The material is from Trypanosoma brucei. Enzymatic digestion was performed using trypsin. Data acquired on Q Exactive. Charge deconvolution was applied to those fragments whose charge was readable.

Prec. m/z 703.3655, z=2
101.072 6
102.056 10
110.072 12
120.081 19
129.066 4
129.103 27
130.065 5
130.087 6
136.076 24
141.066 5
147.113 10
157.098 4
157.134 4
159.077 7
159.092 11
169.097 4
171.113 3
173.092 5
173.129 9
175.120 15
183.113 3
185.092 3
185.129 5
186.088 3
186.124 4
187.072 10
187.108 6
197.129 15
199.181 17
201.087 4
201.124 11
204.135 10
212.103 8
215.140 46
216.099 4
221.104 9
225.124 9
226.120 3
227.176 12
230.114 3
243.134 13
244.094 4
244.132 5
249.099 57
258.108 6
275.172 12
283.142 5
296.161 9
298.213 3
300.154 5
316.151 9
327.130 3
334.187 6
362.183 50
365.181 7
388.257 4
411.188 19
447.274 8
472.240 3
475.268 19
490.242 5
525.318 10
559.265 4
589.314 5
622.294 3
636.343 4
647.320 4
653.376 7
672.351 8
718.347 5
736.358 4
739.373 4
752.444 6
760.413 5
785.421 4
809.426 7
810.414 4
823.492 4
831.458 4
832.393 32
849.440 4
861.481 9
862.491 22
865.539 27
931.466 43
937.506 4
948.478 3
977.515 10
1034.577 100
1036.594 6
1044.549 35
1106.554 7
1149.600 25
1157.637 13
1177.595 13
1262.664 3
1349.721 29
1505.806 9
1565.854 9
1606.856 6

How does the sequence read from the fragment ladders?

Given a precursor m/z of 703.3655 and a charge of 2+, the neutral mass equals 1404.716 Da.

y-ion series, C-terminus onward, starting at 19.018 (water plus a proton):
y1 175.120: +156.102 = R
y3 490.242: +315.122 = tentatively E + W, order unknown
y4 589.314: +99.072 = V
y5 718.347: +129.033 = E
y6 832.393: +114.046 = N
y7 931.466: +99.073 = V
y8 1044.549: +113.083 = L/I
y9 1157.637: +113.088 = L/I
Remaining mass between the last y ion and MH+: 248.09 = tentatively M(+15.99) + T, order unknown

b series, reading in from the N-terminus, initial value a proton (1.007):
b2 249.099: +248.092 = tentatively M(+15.99) + T, order unknown
b3 362.183: +113.084 = L/I
b4 475.268: +113.085 = L/I

These singly charged ions give only part of the sequence: [248.092]LLVNEV[315.122]R. L is written for L/I.

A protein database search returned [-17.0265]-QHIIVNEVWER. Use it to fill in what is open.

248.092: [-17.0265]-QH, 248.091 by calculation
315.122: WE, 315.122 by calculation
The peptide's calculated mass is 1404.715 Da.

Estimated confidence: firm
Marked peaks:
ion	m/z
b2	249.099
b3	362.183
y7	931.466
y8	1044.549
y6	832.393
b4	475.268
y1	175.120
y9	1157.637
imm. H	110.072
imm. W	159.092
imm. E	102.056
a2	221.104
a4	447.274
imm. Q	101.072
a3	334.187
y5	718.347
y4	589.314
y3	490.242